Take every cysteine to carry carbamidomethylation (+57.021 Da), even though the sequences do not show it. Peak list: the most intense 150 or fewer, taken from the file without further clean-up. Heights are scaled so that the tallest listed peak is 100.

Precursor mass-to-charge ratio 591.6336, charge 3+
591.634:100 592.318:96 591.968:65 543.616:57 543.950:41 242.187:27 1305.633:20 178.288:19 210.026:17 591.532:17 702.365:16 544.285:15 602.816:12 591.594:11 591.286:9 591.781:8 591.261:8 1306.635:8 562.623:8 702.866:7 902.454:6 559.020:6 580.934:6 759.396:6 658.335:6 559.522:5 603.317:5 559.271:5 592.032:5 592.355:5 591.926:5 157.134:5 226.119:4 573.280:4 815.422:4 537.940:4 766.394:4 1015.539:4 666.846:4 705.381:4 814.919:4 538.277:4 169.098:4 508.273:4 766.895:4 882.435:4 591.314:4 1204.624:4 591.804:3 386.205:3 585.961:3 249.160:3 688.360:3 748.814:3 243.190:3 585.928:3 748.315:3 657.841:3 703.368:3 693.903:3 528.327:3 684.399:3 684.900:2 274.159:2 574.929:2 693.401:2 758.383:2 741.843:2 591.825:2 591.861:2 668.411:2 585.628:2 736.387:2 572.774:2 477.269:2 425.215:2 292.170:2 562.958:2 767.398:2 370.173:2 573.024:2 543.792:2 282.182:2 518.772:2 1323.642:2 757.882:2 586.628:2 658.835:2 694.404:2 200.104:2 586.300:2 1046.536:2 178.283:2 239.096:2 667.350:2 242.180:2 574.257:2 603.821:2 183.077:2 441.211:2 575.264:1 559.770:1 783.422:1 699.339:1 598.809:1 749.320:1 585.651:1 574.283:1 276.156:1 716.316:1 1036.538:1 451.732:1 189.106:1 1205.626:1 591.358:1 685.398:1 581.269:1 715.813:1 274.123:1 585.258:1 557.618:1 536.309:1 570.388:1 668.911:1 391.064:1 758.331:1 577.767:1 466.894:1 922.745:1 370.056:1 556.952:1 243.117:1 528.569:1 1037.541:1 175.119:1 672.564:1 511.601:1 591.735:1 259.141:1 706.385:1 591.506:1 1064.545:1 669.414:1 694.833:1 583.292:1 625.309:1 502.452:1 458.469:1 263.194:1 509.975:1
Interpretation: SGPQAQPAGDKAEFIEK
ID confidence: 99%
Modifications: none; Precursor error: +2.8 ppm; Intensity explained: 38%; Organism: Escherichia coli; Measured neutral mass: 1771.879 Da; Peptide ends: one end was not made by the enzyme; Order not shown by the fragments: P7-A8, G9-K11, A12-E13, F14-I15, E16-K17
Matched peaks: 276.156 is y2, 370.173 is b4, 441.211 is b5, 518.772 is y9++, 536.309 is y4, 543.616 is y15+++, 543.950 is y15+++ isotope, 544.285 is y15+++ 2nd isotope, 562.623 is y16+++, 562.958 is y16+++ isotope, 585.628 is prec-H2O+++, 585.961 is prec-NH3+++, 586.300 is prec-NH3+++ isotope, 591.634 is prec+++, 602.816 is y11++, 603.317 is y11++ isotope, 603.821 is y11++ 2nd isotope, 657.841 is y12-H2O++, 658.335 is y12-NH3++, 658.835 is y12-NH3++ isotope, 666.846 is y12++, 667.350 is y12++ isotope, 702.365 is y13++, 702.866 is y13++ isotope, 703.368 is y13++ 2nd isotope, 736.387 is y6, 757.882 is y14-NH3++, 758.383 is y14-NH3++ isotope, 766.394 is y14++, 766.895 is y14++ isotope, 767.398 is y14++ 2nd isotope, 814.919 is y15++, 815.422 is y15++ isotope, 1036.538 is y9, 1037.541 is y9 isotope, 1204.624 is y11, 1205.626 is y11 isotope

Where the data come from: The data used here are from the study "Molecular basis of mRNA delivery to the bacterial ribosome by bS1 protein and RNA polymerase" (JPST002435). Sampled organism(s): Escherichia coli. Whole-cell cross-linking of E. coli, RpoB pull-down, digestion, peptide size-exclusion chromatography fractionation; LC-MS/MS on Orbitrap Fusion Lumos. Experimental condition: fraction: peptide SEC fraction 11. Proteins were subjected to digestion with trypsin. Run on Orbitrap Fusion Lumos, fragmented with HCD.